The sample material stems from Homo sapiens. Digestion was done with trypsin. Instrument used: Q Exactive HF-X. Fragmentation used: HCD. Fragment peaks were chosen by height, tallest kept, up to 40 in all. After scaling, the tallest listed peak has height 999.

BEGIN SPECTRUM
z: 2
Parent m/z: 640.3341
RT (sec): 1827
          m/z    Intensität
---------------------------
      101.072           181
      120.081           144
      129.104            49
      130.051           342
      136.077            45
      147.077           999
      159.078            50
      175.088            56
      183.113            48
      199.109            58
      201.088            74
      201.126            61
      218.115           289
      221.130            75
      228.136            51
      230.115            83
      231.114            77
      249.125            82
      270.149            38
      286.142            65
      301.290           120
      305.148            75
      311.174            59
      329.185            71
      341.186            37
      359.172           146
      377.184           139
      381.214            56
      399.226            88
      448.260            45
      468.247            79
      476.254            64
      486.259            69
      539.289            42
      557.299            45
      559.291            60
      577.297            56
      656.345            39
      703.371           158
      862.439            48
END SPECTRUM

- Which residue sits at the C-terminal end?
  Glutamine (Q)

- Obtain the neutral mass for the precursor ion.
  First m/z − 1.00728, then × 2: 1278.654 Da.

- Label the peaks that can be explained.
  147.077 y1 +Q; 218.115 y2 +A; 305.148 y3 +S; 703.371 y7; 249.125 b2 +FT; 377.184 b3 +Q; 476.254 b4 +V; 577.297 b5 +T; 862.439 b8 +PTS; 130.051 y1-NH3; 201.088 y2-NH3; 231.114 b2-H2O; 359.172 b3-H2O; 559.291 b5-H2O; 656.345 b6-H2O; 221.130 a2; 448.260 a4; 159.078 int(SA); 183.113 int(VT-H2O); 199.109 int(TP); 201.126 int(VT); 228.136 int(QV); 230.115 int(TQ); 286.142 int(PTS); 311.174 int(TQV-H2O); 329.185 int(TQV); 399.226 int(VTPT); 486.259 int(PTSLS); 557.299 int(PTSLSA); 101.072 immonium Q; 120.081 immonium F

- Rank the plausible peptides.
  FTQVTPTSLSAQ (confidence 99%)

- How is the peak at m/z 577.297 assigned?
  m/z 577.297 is assigned as b5, that is, the first 5 residues (FTQVT), charge 1+.

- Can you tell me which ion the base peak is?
  At m/z 147.077: y1, corresponding to the last residue (Q), charge 1+.